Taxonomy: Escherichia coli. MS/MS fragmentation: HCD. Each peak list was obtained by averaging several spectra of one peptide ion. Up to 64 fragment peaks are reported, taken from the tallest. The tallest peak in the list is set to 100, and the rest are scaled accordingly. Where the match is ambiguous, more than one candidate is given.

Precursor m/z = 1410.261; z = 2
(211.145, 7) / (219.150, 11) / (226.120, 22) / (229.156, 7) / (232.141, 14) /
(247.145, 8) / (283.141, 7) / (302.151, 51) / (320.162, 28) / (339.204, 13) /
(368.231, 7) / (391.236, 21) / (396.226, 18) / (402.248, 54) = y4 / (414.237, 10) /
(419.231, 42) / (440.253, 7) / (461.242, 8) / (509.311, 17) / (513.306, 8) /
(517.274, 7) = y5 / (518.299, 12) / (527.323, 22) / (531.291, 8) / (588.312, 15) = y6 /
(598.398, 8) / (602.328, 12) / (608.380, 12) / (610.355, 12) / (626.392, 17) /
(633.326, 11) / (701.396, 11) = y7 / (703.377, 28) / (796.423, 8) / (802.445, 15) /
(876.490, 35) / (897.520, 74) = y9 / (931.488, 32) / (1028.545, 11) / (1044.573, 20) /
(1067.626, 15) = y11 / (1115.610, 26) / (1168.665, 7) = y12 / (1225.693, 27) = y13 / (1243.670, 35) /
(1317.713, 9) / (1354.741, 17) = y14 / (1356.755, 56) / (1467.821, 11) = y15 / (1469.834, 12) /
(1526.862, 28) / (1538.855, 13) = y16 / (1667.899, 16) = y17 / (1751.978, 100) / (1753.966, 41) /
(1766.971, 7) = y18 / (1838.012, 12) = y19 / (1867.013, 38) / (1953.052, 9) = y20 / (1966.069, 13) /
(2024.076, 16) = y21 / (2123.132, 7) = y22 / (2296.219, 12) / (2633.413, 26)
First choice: IGPGSITAVADAVEALEGTGIPVIADGGIR - 99%
PTMs: none
Share of listed intensity explained: 25%